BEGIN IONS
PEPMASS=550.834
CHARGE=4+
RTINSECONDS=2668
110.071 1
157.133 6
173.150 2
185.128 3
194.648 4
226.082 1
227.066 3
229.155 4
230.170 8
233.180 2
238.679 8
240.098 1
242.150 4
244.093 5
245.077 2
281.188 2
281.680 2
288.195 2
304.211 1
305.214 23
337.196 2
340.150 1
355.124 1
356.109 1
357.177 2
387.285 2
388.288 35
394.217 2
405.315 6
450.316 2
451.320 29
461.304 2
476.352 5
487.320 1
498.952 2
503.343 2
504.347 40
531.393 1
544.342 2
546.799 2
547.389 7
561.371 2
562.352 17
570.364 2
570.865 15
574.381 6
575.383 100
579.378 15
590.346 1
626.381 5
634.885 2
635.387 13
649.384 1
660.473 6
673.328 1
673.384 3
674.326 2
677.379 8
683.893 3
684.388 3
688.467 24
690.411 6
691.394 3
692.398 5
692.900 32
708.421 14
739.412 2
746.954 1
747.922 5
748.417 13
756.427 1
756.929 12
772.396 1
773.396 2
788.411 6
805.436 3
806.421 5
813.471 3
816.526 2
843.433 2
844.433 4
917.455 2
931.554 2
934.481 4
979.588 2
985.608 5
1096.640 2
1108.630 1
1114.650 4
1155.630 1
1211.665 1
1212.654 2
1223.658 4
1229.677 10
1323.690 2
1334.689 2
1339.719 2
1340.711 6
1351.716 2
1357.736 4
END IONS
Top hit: K(+304.21)AALQDEK(+304.21)EQK(+304.21) [98%]
Mods: a TMTpro tag on K1, a TMTpro tag on K8 and a TMTpro tag on K11
Calculated mass: 2199.3045 Da
Intensity explained: 70%
Cleavages seen: 9 of 10
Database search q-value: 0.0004
Protein match: Cytochrome P450 4B1 (Cyp4b1, Q64462)
Protein positions: 265-275
Neutral mass: 2199.307 Da
Residues whose order the peaks leave open: K1-A2
Peak assignments: 451.320 -> y1 | 579.378 -> y2 | 708.421 -> y3 | 570.865 -> y4²⁺ | 635.387 -> y5²⁺ | 692.900 -> y6²⁺ | 756.929 -> y7²⁺ | 813.471 -> y8²⁺ | 504.347 -> b2 | 575.383 -> b3 | 288.195 -> b3²⁺ | 688.467 -> b4 | 816.526 -> b5 | 931.554 -> b6 | 746.954 -> b8²⁺ | 561.371 -> y2-H2O | 562.352 -> y2-NH3 | 281.680 -> y2-NH3²⁺ | 690.411 -> y3-H2O | 691.394 -> y3-NH3 | 626.381 -> y5-H2O²⁺ | 683.893 -> y6-H2O²⁺ | 684.388 -> y6-NH3²⁺ | 747.922 -> y7-H2O²⁺ | 748.417 -> y7-NH3²⁺ | 487.320 -> b2-NH3 | 405.315 -> a1 | 476.352 -> a2 | 547.389 -> a3 | 660.473 -> a4 | 157.133 -> AL-CO internal | 185.128 -> AL internal | 227.066 -> DE-H2O internal | 242.150 -> LQ internal | 244.093 -> QD internal | 245.077 -> DE internal | 357.177 -> LQD internal | 677.379 -> DEK(+304.21) internal | 805.436 -> QDEK(+304.21) internal | 806.421 -> DEK(+304.21)E internal | 305.214 -> tag ion

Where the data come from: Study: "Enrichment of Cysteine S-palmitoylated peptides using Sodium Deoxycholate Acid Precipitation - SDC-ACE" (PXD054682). The study covers Acyrthosiphon pisum and Mus musculus. Experimental condition: material: tissue membrane protein fraction (pooled TMT mix of six tissues); tmt channels: kidney, heart, brain, liver, brown adipose tissue, white adipose tissue (2 replicates each), tissue mixture; extract: SDC-ACE enriched de-palmitoylated peptides; method: TMTpro labelling, high pH RP fractionation, Orbitrap Exploris 480, HCD; fraction: high pH fraction 05. Proteins were proteolysed with trypsin. Peptide fragmentation: HCD.